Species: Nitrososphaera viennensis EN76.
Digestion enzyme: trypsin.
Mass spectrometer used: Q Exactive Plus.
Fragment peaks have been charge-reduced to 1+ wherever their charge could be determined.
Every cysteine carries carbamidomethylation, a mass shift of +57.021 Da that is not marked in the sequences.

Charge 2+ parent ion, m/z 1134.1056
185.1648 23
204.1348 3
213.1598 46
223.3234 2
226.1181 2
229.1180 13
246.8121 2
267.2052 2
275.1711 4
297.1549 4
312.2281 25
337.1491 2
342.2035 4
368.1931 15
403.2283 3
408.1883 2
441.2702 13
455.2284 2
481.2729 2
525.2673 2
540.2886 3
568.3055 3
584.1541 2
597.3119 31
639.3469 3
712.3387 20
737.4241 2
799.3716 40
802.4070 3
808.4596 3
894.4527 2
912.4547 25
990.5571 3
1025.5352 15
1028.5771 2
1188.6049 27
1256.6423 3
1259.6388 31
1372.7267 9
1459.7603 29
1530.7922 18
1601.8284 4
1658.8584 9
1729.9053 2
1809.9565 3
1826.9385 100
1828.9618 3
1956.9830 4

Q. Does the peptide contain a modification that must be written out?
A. Yes. To be listed: deamidation on N17.

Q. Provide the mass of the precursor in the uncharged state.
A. 2266.197 Da, found by subtracting 1.00728 from the m/z and multiplying the difference by 2.

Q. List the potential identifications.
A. LVVEPAGAASLAYLLSN(+0.98)GHQAGK (99%)

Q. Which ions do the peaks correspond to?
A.
ion	m/z
a2	185.16
y2	204.13
b2	213.16
int PAG	226.12
int VE	229.12
y3	275.17
int PAGA	297.15
b3	312.23
int PAGAA	368.19
y4	403.23
b4	441.27
int PAGAAS	455.23
y5	540.29
y6	597.31
y7	712.34
b8	737.42
y8	799.37
b9	808.46
y9-H2O	894.45
y9	912.45
b11-H2O	990.56
y10	1025.54
y11	1188.60
y12	1259.64
y13	1372.73
y14	1459.76
y15	1530.79
y16	1601.83
y17	1658.86
y18	1729.91
y19	1826.94

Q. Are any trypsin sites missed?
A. No.

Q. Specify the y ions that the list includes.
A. y2, y3, y4, y5, y6, y7, y8, y9, y10, y11, y12, y13, y14, y15, y16, y17, y18 and y19.